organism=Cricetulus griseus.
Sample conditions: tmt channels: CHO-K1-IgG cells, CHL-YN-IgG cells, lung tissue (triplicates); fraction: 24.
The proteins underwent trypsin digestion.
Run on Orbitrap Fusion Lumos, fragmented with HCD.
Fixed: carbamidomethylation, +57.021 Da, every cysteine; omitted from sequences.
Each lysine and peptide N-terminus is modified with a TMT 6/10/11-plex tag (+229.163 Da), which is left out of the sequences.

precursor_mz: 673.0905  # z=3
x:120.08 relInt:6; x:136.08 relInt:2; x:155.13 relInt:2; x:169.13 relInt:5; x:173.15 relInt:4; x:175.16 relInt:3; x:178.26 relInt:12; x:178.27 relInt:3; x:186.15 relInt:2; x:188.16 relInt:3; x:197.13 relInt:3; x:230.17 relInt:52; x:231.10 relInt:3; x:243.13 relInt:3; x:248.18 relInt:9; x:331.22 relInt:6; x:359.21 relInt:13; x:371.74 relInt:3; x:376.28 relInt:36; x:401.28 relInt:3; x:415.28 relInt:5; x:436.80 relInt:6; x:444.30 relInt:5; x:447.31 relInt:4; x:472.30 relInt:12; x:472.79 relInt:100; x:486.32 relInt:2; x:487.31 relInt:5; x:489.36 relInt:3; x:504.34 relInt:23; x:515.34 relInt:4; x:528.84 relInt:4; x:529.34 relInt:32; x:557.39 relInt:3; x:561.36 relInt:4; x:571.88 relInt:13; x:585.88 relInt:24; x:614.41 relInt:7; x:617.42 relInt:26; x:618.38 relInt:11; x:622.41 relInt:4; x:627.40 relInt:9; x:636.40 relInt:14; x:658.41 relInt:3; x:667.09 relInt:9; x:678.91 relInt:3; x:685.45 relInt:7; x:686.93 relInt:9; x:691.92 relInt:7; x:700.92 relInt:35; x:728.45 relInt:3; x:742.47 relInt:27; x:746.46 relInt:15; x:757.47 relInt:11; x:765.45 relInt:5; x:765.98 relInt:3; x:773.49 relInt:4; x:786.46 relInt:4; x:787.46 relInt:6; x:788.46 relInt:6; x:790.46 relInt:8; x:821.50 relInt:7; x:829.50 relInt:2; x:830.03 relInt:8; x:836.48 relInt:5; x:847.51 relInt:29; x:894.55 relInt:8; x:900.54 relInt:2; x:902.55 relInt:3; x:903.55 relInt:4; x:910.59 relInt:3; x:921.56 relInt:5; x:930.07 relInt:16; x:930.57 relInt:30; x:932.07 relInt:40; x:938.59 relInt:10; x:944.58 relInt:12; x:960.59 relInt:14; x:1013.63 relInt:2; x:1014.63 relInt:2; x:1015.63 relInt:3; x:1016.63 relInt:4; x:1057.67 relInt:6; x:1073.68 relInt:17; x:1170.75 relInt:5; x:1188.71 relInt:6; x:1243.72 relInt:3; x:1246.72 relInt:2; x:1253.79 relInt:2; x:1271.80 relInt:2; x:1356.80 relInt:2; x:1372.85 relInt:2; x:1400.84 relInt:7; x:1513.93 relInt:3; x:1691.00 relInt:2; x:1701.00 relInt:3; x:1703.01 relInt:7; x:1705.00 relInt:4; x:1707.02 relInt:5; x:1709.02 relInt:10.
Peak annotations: 376.28: y1 +K | 504.34: y2 +Q | 617.42: y3 +L | 746.46: y4 +E | 847.51: y5 +T | 960.59: y6 +L | 1073.68: y7 +L | 1188.71: y8 +D | 773.49: y9 2+ +K | 830.03: y10 2+ +L | 359.21: b1 +E | 472.30: b2 +L | 415.28: b3 2+ +K | 944.58: b4 +D | 472.79: b4 2+ | 1057.67: b5 +L | 529.34: b5 2+ | 1170.75: b6 +L | 585.88: b6 2+ | 1271.80: b7 +T | 636.40: b7 2+ | 1400.84: b8 +E | 700.92: b8 2+ | 1513.93: b9 +L | 757.47: b9 2+ | 821.50: b10 2+ +Q | 486.32: y2-H2O | 487.31: y2-NH3 | 728.45: y4-H2O | 829.50: y5-H2O | 1253.79: b7-H2O | 627.40: b7-H2O 2+ | 691.92: b8-H2O 2+ | 331.22: a1 | 444.30: a2 | 1372.85: a8 | 667.09: p-H2O 3+ | 231.10: int(TE) | 243.13: int(EL) | 230.17: tag ion
Hits:
  ELKDLLTELQK (very strong, 99%)
PTMs: only the fixed ones
Chemical formula: C83[13C]12H164N17[15N]3O26
Calculated monoisotopic mass: 2016.2439 Da
Backbone bonds with an ion: 10 of 10
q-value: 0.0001
Observed mass: 2016.250 Da
Order taken from the database: none